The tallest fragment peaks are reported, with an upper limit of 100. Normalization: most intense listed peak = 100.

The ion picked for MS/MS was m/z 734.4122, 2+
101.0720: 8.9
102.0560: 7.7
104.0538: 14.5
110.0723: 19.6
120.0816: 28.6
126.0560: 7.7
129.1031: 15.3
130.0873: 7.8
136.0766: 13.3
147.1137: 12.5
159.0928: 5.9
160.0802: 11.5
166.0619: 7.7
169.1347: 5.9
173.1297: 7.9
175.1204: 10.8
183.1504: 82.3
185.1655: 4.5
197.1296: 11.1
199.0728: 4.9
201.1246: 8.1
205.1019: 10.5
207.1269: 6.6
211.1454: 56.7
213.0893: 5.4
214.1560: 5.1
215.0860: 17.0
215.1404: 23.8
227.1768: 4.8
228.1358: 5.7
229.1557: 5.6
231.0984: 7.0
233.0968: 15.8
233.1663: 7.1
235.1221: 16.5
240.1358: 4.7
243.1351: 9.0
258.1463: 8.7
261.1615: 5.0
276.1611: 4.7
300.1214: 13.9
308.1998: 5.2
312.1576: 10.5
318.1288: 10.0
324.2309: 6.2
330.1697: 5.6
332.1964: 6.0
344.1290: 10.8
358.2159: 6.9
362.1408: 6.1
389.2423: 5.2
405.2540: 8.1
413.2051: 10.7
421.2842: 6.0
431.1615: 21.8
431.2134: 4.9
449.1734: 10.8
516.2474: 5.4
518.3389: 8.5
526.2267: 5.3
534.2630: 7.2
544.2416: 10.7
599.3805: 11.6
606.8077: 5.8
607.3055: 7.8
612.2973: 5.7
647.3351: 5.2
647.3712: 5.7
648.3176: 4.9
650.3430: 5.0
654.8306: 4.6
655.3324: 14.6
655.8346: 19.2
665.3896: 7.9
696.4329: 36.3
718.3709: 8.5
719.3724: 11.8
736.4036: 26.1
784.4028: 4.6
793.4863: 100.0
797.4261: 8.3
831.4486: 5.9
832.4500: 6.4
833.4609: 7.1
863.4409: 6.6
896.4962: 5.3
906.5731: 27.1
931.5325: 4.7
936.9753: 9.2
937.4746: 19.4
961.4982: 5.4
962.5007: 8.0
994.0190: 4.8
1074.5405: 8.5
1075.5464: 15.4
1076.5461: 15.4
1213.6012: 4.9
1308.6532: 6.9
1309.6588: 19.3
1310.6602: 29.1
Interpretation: MTESILPPPILEK
Match confidence: 0.99
Mods: none; Precursor mass error: +3.0 ppm; Intensity explained: 34%; Species: Candida albicans; Precursor neutral mass: 1466.810 Da; Order not fixed by the main ion series: M1-T2, P9-I10, L11-E12
Peak identities:
imm. E	102.0560
imm. M	104.0538
y1-H2O	129.1031
y1-NH3	130.0873
y1	147.1137
a2	205.1019
b2-H2O	215.0860
b2	233.0968
y2-H2O	258.1463
int(LPP)	308.1998
int(ESI-H2O)	312.1576
int(ILP)	324.2309
int(ESI)	330.1697
b3-H2O	344.1290
b3	362.1408
y3	389.2423
int(LPPP)	405.2540
int(ILPP)	421.2842
b4-H2O	431.1615
int(TESI)	431.2134
b4	449.1734
int(PPPIL)	518.3389
b5-H2O	544.2416
y5	599.3805
y6	696.4329
y7	793.4863
y8	906.5731

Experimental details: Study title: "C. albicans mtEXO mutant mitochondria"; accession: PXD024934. In terms of species, the sample is from Candida albicans. Sample details: material: isolated mitochondria; extract: FASP trypsin digest. Digestion: trypsin. Mass spectrometer: LTQ Orbitrap Elite. Fragmentation method: HCD.